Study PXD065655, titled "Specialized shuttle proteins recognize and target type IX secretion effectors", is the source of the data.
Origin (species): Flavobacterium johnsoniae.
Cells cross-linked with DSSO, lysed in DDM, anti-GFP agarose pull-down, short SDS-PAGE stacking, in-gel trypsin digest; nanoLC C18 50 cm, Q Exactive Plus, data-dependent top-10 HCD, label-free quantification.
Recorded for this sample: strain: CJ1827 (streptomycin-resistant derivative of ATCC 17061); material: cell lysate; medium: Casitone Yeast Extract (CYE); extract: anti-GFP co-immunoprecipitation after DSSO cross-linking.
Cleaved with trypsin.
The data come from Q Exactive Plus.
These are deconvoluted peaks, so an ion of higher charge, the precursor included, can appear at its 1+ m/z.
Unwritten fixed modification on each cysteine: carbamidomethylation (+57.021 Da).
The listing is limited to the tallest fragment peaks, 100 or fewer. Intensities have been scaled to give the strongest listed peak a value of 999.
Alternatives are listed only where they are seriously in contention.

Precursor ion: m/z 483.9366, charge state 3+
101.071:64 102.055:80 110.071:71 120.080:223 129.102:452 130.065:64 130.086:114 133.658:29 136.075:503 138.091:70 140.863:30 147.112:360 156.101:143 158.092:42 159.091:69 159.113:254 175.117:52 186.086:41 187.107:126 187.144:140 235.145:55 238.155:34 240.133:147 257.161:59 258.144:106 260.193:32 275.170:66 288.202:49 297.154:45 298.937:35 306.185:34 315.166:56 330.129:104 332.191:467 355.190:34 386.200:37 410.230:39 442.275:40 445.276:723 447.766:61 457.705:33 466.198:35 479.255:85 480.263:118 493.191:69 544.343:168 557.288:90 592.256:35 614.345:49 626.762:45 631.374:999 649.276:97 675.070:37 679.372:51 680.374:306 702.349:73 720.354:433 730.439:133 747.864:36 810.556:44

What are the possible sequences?
VKAEEYVSVLGQK
Certainty: 99%

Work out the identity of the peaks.
101.071 imm. Q; 102.055 imm. E; 129.102 y1-H2O; 130.086 y1-NH3; 136.075 imm. Y; 138.091 y2++; 147.112 y1; 158.092 int GQ-CO; 159.113 int VS-CO; 186.086 int GQ; 187.107 int VS; 257.161 y2-H2O; 258.144 y2-NH3; 275.170 y2; 315.166 y3-NH3; 330.129 int AEE; 332.191 y3; 445.276 y4; 493.191 int AEEY; 544.343 y5; 557.288 b5; 614.345 y6-NH3; 631.374 y6; 702.349 b6-H2O; 720.354 b6; 730.439 y7

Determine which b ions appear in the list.
b5 and b6.

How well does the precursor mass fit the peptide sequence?
The deviation from the calculated m/z of 483.9364 is +0.3 ppm.

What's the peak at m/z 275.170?
Ion: y2. m/z: 275.170. Corresponds to the last 2 residues (QK), charge 1+.

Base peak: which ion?
m/z 631.374 represents y6, namely the last 6 residues (SVLGQK), charge 1+.